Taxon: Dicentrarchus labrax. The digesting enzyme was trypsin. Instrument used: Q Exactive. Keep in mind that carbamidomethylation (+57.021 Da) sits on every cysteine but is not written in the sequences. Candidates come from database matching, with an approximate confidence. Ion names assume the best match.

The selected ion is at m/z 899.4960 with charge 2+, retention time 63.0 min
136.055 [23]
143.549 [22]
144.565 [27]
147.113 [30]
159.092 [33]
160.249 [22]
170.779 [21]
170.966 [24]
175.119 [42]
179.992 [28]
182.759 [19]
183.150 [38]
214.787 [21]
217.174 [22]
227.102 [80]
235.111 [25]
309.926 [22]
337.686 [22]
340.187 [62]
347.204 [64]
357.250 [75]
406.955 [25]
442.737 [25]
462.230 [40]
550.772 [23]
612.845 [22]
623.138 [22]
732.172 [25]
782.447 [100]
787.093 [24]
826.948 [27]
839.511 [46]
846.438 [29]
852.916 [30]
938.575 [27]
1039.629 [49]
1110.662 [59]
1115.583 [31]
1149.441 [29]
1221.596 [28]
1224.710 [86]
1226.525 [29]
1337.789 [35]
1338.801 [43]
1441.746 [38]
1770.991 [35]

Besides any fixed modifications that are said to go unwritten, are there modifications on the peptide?
No reportable modification.

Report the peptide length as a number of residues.
Number of residues: 16.

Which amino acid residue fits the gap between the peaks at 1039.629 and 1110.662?
The distance between the peaks is 71.033, which fits the residue mass of alanine (A), 71.037.

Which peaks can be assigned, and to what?
147.113 = y(1) +K, 357.250 = y(3) +PL, 839.511 = y(7), 938.575 = y(8) +V, 1039.629 = y(9) +T, 1110.662 = y(10) +A, 1224.710 = y(11) +N, 1337.789 = y(12) +L, 782.447 = y(14)²⁺ +PE, 235.111 = b(2) +FS, 1115.583 = b(10), 1441.746 = b(13) +PQT, 340.187 = int PEL, 1338.801 = y(12) M+1

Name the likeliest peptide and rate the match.
FSPELNATVRPQTPLK (99%)

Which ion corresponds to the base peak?
Peak m/z 782.447 -> y(14)²⁺: the last 14 residues (PELNATVRPQTPLK), charge 2+.

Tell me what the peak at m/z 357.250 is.
The annotation at m/z 357.250 is y(3), which stands for the last 3 residues (PLK), charge 1+.

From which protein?
All-trans-retinol 13,14-reductase (retsat.2, A0A8C4HDT6), residues 505 to 520.